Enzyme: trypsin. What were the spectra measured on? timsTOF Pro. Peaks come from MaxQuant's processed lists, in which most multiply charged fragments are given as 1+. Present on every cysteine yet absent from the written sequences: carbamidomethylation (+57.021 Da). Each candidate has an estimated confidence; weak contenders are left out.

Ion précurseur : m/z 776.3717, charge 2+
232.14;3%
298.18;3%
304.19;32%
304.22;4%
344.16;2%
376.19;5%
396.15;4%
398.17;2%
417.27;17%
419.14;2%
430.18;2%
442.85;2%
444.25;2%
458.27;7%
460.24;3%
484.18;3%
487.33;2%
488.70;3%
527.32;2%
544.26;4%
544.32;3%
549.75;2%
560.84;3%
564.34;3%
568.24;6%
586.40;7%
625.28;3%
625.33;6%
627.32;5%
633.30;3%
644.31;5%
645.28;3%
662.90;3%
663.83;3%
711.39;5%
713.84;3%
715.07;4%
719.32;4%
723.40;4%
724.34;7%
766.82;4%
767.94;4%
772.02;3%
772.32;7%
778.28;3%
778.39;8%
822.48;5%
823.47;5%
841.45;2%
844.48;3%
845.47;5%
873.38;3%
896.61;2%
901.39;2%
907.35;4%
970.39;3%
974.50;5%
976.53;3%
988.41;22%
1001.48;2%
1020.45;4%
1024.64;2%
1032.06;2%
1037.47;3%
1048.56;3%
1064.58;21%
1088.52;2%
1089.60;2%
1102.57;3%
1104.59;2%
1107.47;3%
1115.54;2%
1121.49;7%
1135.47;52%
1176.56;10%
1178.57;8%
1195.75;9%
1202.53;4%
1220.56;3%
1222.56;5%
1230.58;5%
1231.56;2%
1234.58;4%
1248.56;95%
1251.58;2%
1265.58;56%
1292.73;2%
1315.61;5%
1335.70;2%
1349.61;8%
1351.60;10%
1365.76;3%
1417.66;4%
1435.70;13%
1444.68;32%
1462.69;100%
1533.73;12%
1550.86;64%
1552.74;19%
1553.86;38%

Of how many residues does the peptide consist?
Number of residues: 13.

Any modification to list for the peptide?
Yes. Modification(s): hydroxyisobutyrylation on K12.

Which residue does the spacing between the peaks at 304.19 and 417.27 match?
Gap: 113.08 | Match: leucine or isoleucine (L/I) | Residue mass: 113.08

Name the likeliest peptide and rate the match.
DLFSDGHSEFLK(+86.04)A
Conf.: very likely, 90%
Alternatives: none

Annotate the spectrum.
304.19 -> y2, 417.27 -> y3, 564.34 -> y4, 974.50 -> y8, 1176.56 -> y10, 376.19 -> b3, 772.32 -> b7, 430.18 -> b8++, 988.41 -> b9, 1135.47 -> b10, 568.24 -> b10++, 1248.56 -> b11, 1462.69 -> b12, 970.39 -> b9-H2O, 1444.68 -> b12-H2O, 1107.47 -> a10, 1220.56 -> a11

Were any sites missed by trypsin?
Count: 0.